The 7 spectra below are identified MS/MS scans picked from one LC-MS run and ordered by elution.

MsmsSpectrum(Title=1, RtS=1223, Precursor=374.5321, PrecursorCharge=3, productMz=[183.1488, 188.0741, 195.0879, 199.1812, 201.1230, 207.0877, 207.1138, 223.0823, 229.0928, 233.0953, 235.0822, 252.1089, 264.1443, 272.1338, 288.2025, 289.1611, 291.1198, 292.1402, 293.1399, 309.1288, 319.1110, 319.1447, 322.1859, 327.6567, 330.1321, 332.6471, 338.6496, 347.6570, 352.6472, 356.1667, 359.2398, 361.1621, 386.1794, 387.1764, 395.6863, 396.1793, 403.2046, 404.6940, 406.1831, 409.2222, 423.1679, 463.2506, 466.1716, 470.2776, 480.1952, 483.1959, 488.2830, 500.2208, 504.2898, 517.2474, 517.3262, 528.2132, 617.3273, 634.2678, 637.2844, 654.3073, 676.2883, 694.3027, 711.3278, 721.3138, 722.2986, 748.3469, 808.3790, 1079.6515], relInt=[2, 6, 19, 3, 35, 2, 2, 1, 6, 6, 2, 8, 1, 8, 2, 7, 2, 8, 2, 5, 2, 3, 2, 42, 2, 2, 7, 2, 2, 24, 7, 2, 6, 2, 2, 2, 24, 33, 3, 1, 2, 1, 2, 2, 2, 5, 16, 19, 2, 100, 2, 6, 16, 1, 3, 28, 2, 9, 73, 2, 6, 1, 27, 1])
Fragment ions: 195.0879 (GH internal), 201.1230 (b2), 229.0928 (NN internal), 252.1089 (HN internal), 272.1338 (y2-NH3), 289.1611 (y2), 292.1402 (PGH internal), 309.1288 (GHN internal), 319.1447 (y5-NH3++), 327.6567 (y5++), 347.6570 (y6-NH3++), 356.1667 (y6++), 386.1794 (y3-NH3), 396.1793 (y7-NH3++), 403.2046 (y3), 404.6940 (y7++), 406.1831 (PGHN internal), 480.1952 (HNNN internal), 500.2208 (y4-NH3), 517.2474 (y4), 634.2678 (PGHNNN internal), 637.2844 (y5-NH3), 654.3073 (y5), 694.3027 (y6-NH3), 711.3278 (y6), 808.3790 (y7)
Top candidate: SLIPGHNNNR (confidence 0.99)
Intensity explained: 80%
Source protein: EF-hand domain-containing protein (LMXM_36_3620, E9ATE1)

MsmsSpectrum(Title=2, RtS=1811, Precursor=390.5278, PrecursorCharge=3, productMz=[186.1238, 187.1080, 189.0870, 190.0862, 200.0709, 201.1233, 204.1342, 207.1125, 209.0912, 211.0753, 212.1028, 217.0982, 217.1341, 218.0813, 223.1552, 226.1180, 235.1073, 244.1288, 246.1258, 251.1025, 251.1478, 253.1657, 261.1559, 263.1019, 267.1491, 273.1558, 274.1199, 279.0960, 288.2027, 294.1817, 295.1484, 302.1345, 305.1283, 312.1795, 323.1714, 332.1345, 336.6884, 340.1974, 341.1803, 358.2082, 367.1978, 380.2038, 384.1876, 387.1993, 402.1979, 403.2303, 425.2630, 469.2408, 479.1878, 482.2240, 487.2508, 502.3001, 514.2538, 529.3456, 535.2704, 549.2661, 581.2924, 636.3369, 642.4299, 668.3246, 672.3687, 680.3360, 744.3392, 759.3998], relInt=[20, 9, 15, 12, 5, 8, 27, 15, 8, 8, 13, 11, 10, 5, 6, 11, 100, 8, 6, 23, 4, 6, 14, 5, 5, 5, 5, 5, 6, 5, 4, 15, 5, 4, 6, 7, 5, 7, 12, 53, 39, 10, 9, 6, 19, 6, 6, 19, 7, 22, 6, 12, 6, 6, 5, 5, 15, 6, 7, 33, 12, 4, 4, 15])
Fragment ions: 235.1073 (a2), 244.1288 (y4++), 261.1559 (y2), 263.1019 (b2), 273.1558 (SGK internal), 336.6884 (y6++), 340.1974 (y3-H2O), 341.1803 (y3-NH3), 358.2082 (y3), 380.2038 (y7++), 384.1876 (prec-H2O+++), 402.1979 (SGKE internal), 469.2408 (y4-H2O), 479.1878 (b4-H2O), 487.2508 (y4), 672.3687 (y6), 759.3998 (y7)
Top candidate: DFFSGKEPNK with an M+1 precursor (confidence 0.99)
Intensity explained: 39%
Source protein: Glucose-regulated protein 78 (LMXM_28_1200, E9AZT9)

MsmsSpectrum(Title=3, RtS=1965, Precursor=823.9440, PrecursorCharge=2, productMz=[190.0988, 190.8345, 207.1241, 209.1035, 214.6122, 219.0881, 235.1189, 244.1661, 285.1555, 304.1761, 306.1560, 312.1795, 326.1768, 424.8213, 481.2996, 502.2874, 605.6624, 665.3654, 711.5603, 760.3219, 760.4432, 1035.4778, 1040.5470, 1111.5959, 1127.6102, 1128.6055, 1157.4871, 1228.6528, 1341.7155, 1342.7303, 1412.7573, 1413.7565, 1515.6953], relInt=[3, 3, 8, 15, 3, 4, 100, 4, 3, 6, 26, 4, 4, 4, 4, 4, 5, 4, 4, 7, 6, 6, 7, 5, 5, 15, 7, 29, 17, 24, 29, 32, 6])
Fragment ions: 207.1241 (a2), 209.1035 (HA internal), 235.1189 (b2), 306.1560 (b3), 312.1795 (y2), 1040.5470 (y9), 1127.6102 (y10), 1228.6528 (y11), 1341.7155 (y12), 1342.7303 (y12 isotope), 1412.7573 (y13), 1413.7565 (y13 isotope)
Top candidate: PHAITSGYQGPILHR (confidence 0.90)
Intensity explained: 73%
Source protein: Nucleoside diphosphate kinase (LMXM_34_3870, E9B6R5)

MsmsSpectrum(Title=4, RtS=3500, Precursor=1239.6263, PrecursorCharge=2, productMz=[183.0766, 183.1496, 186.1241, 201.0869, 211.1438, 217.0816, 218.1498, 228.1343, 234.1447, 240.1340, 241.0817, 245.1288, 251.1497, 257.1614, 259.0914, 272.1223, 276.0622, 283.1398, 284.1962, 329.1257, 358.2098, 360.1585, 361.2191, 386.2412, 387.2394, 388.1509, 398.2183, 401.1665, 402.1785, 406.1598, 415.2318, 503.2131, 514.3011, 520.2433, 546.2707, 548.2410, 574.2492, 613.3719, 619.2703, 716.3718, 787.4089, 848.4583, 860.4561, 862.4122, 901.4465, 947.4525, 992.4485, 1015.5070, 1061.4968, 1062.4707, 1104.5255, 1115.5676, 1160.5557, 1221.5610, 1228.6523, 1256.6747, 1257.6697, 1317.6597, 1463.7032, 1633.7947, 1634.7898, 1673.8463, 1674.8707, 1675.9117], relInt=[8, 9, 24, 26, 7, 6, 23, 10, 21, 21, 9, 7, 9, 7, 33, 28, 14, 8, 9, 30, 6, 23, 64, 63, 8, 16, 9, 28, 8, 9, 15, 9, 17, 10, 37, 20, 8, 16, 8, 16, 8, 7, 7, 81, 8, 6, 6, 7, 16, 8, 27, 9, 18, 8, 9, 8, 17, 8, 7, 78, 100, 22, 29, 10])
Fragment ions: 218.1498 (y2), 240.1340 (PAA internal), 257.1614 (AGK internal), 272.1223 (b3), 329.1257 (C[+57.0215]PA internal), 358.2098 (PLF internal), 386.2412 (y4), 388.1509 (EEF-H2O internal), 401.1665 (b4), 402.1785 (C[+57.0215]AGI internal), 406.1598 (EEF internal), 415.2318 (PLFG internal), 514.3011 (PLFGV internal), 520.2433 (a5), 546.2707 (y5), 548.2410 (b5), 613.3719 (PLFGVV internal), 619.2703 (b6), 716.3718 (y7), 787.4089 (y8), 901.4465 (b9), 947.4525 (y9), 1061.4968 (y10), 1160.5557 (y11), 1317.6597 (b13), 1463.7032 (y14), 1673.8463 (y16)
Top candidate: AAEEFAGKPLFGVVNC[+57.0215]AGIC[+57.0215]PAAK with an M+1 precursor (confidence 0.99)
Intensity explained: 39%
Source protein: 3-oxoacyl-(Acyl-carrier protein) reductase,putative (LMXM_24_2030, E9AX49)

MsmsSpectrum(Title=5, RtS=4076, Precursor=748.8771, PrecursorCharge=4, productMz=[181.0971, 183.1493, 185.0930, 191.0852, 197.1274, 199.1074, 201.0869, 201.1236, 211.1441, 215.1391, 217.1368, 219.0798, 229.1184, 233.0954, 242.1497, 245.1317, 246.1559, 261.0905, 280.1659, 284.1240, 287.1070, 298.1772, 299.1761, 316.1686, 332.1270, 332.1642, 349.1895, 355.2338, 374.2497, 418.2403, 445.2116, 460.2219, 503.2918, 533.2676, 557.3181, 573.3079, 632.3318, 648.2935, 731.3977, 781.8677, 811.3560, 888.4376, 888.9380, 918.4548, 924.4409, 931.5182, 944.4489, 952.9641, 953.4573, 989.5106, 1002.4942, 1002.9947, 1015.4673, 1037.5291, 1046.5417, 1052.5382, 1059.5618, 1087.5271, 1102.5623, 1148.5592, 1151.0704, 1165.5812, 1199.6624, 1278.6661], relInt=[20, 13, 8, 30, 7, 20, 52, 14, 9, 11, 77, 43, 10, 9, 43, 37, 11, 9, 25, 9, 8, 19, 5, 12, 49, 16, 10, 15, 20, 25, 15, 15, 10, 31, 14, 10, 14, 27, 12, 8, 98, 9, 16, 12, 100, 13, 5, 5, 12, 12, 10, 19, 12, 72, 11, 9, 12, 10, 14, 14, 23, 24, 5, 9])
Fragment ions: 217.1368 (a2), 245.1317 (b2), 280.1659 (PTV-H2O internal), 298.1772 (PTV internal), 316.1686 (b3), 332.1270 (MAE internal), 374.2497 (y3), 445.2116 (b4), 503.2918 (y4), 632.3318 (y5), 731.3977 (y6), 888.4376 (y15++), 888.9380 (y15++ isotope), 931.5182 (y8), 944.4489 (y16-NH3++), 952.9641 (y16++), 953.4573 (y16++ isotope), 1002.4942 (y17++), 1002.9947 (y17++ isotope), 1046.5417 (y9), 1102.5623 (y19++), 1151.0704 (y20++)
Top candidate: LMAEMLPTVVELTEDRDDTVVEEARK with an M+3 precursor (confidence 0.99)
Intensity explained: 32%
Source protein: HEAT repeat-containing protein 1 (LMXM_26_1790, E9AYF9)

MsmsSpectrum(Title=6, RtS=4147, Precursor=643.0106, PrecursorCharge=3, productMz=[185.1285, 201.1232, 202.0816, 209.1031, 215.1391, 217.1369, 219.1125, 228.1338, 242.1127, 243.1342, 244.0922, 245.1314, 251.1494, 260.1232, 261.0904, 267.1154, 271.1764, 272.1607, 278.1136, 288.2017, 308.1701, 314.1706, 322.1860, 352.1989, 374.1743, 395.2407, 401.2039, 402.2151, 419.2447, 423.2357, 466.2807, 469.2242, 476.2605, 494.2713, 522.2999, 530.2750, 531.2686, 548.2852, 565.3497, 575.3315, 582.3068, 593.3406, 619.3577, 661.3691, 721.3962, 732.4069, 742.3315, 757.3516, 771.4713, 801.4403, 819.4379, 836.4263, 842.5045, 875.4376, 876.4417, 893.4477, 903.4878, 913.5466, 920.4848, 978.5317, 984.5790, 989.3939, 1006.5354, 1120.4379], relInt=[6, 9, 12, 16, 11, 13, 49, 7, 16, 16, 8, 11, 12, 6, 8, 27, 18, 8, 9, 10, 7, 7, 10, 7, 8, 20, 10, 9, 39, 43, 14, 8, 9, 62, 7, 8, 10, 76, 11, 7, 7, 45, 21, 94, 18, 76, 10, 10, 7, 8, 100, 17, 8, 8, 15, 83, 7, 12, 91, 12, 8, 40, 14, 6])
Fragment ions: 185.1285 (AI internal), 209.1031 (HA internal), 215.1391 (TL internal), 217.1369 (ML-CO internal), 228.1338 (VQ internal), 242.1127 (TSA-H2O internal), 243.1342 (IE internal), 244.0922 (QD internal), 245.1314 (ML internal), 251.1494 (LH internal), 260.1232 (TSA internal), 261.0904 (EM internal), 271.1764 (y2-NH3), 272.1607 (GLT internal), 288.2017 (y2), 308.1701 (HAV internal), 314.1706 (AIE internal), 322.1860 (y5-H2O++), 352.1989 (b7-H2O++), 374.1743 (IEM internal), 395.2407 (a4), 401.2039 (SAIE internal), 402.2151 (y3-NH3), 419.2447 (y3), 423.2357 (b4), 476.2605 (b5-H2O), 494.2713 (b5), 530.2750 (y4-H2O), 548.2852 (y4), 575.3315 (b6-H2O), 593.3406 (b6), 661.3691 (y5), 721.3962 (b7), 732.4069 (y6), 819.4379 (y7), 836.4263 (b8), 875.4376 (b9-H2O), 876.4417 (b17++), 893.4477 (b9), 920.4848 (y8), 978.5317 (a10), 1006.5354 (b10)
Top candidate: ATLHAVQDGLTSAIEMLR with an M+1 precursor (confidence 0.99)
Intensity explained: 78%
Source protein: RRP12 HEAT domain-containing protein (LMXM_32_2530, E9B492)

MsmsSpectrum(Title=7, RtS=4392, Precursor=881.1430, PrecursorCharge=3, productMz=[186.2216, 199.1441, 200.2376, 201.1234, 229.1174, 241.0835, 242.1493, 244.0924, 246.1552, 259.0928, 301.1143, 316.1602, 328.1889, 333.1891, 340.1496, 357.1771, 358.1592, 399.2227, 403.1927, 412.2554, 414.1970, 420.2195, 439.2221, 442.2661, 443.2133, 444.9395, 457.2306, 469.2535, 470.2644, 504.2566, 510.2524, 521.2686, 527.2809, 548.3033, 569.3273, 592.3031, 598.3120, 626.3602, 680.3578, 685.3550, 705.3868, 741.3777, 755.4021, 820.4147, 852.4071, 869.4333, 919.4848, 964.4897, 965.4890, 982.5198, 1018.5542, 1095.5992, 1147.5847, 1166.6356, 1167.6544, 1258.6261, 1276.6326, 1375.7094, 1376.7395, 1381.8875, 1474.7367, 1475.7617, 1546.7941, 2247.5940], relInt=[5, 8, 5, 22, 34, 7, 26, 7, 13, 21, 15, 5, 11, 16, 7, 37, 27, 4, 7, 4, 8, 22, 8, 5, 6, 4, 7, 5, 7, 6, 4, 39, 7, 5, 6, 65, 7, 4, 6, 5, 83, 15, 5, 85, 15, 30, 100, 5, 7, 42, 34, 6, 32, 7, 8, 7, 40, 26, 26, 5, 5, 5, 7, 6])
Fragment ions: 199.1441 (VV internal), 201.1234 (DL-CO internal), 229.1174 (DL internal), 241.0835 (EE-H2O internal), 242.1493 (b2), 244.0924 (QD internal), 246.1552 (y2), 259.0928 (EE internal), 301.1143 (DAN internal), 316.1602 (y3-NH3), 328.1889 (DLV internal), 333.1891 (y3), 340.1496 (b3-NH3), 357.1771 (b3), 358.1592 (VEE internal), 399.2227 (LVDA internal), 403.1927 (y4-NH3), 412.2554 (ANLL internal), 414.1970 (DANL internal), 420.2195 (y4), 442.2661 (a4), 443.2133 (DLVD internal), 457.2306 (VVEE internal), 470.2644 (b4), 521.2686 (y5), 569.3273 (b5), 592.3031 (y6), 705.3868 (y7), 755.4021 (b7), 820.4147 (y8), 852.4071 (b8-NH3), 869.4333 (b8), 919.4848 (y9), 965.4890 (b9-NH3), 982.5198 (b9), 1018.5542 (y10), 1095.5992 (b10), 1147.5847 (y11), 1166.6356 (b11), 1258.6261 (y12-H2O), 1276.6326 (y12), 1375.7094 (y13)
Top candidate: LQDLVDANLLAVVEEVVDIATSSAR with an M+1 precursor (confidence 0.99)
Intensity explained: 86%
Source protein: Dynein heavy chain, cytoplasmic (LMXM_25_0980, E9AXH6)

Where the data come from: The origin of the sample is Leishmania mexicana MHOM/GT/2001/U1103. The sample: strain: MHOM/GT/2001/U1103 Cas9 T7; material: flagellar skeletons (axonemes) of promastigotes; genotype: parental (Cas9 T7); extract: detergent- and salt-insoluble flagellar skeleton fraction. Protease for the digest: trypsin. Mass spectrometer Q Exactive, fragmentation HCD.